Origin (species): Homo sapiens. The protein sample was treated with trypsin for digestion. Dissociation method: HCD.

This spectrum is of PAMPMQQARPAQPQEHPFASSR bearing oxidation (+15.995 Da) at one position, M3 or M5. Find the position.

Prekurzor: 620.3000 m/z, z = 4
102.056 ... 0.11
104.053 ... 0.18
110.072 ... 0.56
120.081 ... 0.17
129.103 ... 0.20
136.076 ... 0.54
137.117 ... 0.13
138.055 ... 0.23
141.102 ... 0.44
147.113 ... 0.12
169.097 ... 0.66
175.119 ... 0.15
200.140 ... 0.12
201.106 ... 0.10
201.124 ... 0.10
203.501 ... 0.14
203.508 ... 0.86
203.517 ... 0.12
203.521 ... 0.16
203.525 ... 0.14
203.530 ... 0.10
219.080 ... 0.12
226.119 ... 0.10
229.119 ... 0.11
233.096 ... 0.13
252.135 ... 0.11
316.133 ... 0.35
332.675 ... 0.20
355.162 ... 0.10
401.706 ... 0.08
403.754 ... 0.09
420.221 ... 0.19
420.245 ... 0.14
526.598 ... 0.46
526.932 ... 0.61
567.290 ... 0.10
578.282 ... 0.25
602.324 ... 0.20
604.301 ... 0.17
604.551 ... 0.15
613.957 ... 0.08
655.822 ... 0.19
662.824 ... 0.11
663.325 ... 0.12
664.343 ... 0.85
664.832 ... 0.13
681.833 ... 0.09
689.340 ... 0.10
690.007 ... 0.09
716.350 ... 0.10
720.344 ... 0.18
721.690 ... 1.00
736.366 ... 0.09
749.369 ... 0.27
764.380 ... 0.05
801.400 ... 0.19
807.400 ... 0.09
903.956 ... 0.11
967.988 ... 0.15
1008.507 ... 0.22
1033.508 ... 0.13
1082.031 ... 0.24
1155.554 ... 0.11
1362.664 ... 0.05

The modified site is M3, giving PAM(ox)PMQQARPAQPQEHPFASSR. The site that agrees with b3 at 316.133, y19(3+) at 721.690 and y19(2+) at 1082.031 is M3 and not M5.

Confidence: 0.99
Explained peaks: {"721.69": "y19(3+)", "664.34": "y6", "169.10": "b2", "110.07": "imm. H", "141.10": "a2", "316.13": "b3", "578.28": "y10(2+)", "1082.03": "y19(2+)", "332.68": "y6(2+)", "420.22": "y4", "801.40": "y7", "104.05": "imm. M", "120.08": "imm. F", "604.30": "parent-64(4+)", "967.99": "y17(2+)", "604.55": "parent-64(4+) iso1", "175.12": "y1", "1033.51": "y18(2+)", "219.08": "int. AM(ox)", "102.06": "imm. E", "252.14": "b3-64", "1155.55": "y10", "903.96": "y16(2+)", "567.29": "y5", "689.34": "y18(3+)", "226.12": "int. QP", "355.16": "int. PQE"}